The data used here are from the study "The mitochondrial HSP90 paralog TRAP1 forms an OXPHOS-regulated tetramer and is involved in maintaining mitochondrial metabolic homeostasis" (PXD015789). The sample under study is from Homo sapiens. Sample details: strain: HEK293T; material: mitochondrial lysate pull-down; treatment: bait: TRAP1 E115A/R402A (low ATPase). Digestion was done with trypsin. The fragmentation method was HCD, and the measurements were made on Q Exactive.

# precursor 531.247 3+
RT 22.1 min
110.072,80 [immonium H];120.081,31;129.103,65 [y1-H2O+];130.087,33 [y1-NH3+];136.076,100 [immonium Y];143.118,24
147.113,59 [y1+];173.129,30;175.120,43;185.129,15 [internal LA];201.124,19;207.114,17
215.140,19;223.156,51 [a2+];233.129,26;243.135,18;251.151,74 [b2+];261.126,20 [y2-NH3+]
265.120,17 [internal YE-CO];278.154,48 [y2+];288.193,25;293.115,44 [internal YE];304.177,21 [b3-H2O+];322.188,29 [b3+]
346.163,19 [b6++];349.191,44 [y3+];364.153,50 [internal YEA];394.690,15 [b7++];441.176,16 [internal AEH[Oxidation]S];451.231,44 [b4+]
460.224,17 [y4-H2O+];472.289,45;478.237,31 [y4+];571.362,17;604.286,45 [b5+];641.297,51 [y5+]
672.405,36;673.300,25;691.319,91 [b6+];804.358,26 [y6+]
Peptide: HLAEH[Oxidation]SPYYEAMK
P(correct): 90%
Modifications: oxidation on H5; Elemental formula: C71H102N18O22S; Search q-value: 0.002; Source protein: Heat shock protein 75 kDa, mitochondrial (TRAP1, Q12931); Species: Homo sapiens; Precursor neutral mass: 1590.719 Da; Order not shown by the fragments: H1-L2